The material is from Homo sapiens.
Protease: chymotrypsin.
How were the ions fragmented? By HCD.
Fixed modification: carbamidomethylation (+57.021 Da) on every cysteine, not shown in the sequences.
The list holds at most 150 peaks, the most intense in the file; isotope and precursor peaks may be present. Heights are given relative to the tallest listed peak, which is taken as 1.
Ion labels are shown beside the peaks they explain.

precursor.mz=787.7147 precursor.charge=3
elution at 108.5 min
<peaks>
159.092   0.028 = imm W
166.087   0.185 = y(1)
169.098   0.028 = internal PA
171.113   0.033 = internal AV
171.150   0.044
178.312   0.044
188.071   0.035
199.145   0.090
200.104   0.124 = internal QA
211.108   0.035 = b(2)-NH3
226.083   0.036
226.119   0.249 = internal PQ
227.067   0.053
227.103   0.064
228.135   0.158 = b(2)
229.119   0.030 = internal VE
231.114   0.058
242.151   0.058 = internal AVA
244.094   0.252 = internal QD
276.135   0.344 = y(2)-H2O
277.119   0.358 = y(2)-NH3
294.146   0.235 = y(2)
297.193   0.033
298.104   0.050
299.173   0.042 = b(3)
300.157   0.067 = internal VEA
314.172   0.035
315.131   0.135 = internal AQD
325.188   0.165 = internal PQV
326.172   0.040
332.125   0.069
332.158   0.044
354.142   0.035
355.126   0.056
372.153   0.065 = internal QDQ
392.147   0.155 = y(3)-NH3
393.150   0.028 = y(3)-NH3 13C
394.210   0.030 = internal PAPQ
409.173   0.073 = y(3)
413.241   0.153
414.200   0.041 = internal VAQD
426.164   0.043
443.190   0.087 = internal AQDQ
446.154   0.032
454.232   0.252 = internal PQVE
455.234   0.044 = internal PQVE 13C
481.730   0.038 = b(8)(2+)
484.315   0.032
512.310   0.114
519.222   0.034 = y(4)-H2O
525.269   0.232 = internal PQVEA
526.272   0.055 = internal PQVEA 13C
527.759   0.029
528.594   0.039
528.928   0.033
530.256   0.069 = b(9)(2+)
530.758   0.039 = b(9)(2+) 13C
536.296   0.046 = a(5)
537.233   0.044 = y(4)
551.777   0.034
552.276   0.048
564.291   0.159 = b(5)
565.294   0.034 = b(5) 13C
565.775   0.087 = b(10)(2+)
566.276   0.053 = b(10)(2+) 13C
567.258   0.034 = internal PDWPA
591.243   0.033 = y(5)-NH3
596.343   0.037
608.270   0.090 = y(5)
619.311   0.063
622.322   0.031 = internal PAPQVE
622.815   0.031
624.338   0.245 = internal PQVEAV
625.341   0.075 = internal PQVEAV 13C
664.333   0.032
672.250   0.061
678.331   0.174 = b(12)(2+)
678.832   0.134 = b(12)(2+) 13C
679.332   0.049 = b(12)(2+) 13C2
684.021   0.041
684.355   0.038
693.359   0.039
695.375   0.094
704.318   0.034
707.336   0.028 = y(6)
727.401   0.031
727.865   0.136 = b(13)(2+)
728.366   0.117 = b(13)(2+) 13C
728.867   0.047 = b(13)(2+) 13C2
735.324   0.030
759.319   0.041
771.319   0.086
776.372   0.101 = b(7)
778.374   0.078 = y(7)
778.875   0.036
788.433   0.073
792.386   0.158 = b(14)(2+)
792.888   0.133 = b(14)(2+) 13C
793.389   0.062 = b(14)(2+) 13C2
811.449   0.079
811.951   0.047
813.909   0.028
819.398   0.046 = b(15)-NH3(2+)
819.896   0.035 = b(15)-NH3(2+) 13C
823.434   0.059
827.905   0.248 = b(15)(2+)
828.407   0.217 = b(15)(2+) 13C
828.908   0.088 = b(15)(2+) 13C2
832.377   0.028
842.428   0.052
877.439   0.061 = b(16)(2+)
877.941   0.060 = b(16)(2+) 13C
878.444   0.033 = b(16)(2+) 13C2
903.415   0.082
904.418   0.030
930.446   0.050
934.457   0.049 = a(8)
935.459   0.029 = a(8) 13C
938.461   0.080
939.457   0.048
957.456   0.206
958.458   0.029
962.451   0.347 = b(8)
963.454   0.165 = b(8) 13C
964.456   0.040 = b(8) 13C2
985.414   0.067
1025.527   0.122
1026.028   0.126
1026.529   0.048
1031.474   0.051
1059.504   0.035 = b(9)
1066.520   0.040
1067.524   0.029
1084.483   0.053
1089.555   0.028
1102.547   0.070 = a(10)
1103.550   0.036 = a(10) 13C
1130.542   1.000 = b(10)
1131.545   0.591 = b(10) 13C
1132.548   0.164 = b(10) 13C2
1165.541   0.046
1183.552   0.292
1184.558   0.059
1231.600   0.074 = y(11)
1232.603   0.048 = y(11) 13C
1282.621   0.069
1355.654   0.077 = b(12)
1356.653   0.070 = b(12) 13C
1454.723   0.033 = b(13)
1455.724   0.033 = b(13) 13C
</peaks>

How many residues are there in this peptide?
Residue count: 21.

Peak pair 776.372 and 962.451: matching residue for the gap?
The peaks are 186.079 apart, matching tryptophan (W) with residue mass 186.079.

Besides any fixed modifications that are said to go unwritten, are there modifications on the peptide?
Nope.

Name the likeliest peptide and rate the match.
VQAQHPDWPAPQVEAVAQDQF, probability 99%

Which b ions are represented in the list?
b2, b3, b5, b7, b8, b9, b10, b12, b13, b14, b15 and b16.